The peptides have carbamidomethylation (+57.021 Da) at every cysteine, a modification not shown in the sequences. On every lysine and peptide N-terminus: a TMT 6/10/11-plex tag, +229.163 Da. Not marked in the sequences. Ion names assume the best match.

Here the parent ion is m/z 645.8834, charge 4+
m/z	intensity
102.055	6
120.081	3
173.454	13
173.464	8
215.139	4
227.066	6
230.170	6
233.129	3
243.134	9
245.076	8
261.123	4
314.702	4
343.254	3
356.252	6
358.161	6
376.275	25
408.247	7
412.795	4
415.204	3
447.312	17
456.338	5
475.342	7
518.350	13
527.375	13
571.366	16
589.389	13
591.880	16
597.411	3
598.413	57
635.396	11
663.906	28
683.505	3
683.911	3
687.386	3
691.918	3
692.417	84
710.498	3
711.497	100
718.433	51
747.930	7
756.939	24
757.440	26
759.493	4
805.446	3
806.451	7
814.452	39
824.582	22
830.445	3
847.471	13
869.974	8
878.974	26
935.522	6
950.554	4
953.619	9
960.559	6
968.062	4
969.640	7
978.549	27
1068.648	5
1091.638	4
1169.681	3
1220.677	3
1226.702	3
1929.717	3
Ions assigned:
  102.055 immonium E
  215.139 internal-LE-CO
  227.066 internal-ED-H2O
  230.170 cleaved tag
  243.134 internal-LE
  245.076 internal-ED
  343.254 b1
  358.161 internal-LED
  376.275 y1
  447.312 y2
  456.338 b2
  518.350 y3
  527.375 b3
  591.880 y9^2+
  598.413 b4
  635.396 y10^2+
  663.906 y11^2+
  683.505 a5
  683.911 y12-NH3^2+
  692.417 y12^2+
  711.497 b5
  747.930 y13-H2O^2+
  756.939 y13^2+
  757.440 y13^2+ isotope
  759.493 y5
  805.446 y14-H2O^2+
  806.451 b14^2+
  814.452 y14^2+
  824.582 b6
  869.974 y15-H2O^2+
  878.974 y15^2+
  935.522 y16^2+
  953.619 b7
  968.062 b17^2+
  1068.648 b8
Likeliest peptide: LLAALLEDEGGSGRPLLQAAK
Confidence: confident
Mods: only the fixed ones | Theoretical neutral mass: 2579.5052 Da | Precursor mass error: -0.3 ppm | Intensity explained: 73% | Protein match: Talin-1 (TLN1, Q9Y490) | Residues: 593-613 | Neutral mass: 2579.504 Da | Order not fixed by the main ion series: G13-R14, P15-L16
Likely co-fragmented peptide: DILFPYIEENVK, charge 3, m/z 646.71; its peaks: y2 475.342, b3 571.366, y3 589.389, b4 718.433, y5 847.471, y6 960.559, b6 978.549, b7 1091.638, b8 1220.677

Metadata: Taxon: Homo sapiens. The sample: material: sperm from semen; clinical group: normal. The proteins underwent trypsin digestion. MS/MS on Orbitrap Fusion, fragmentation by HCD.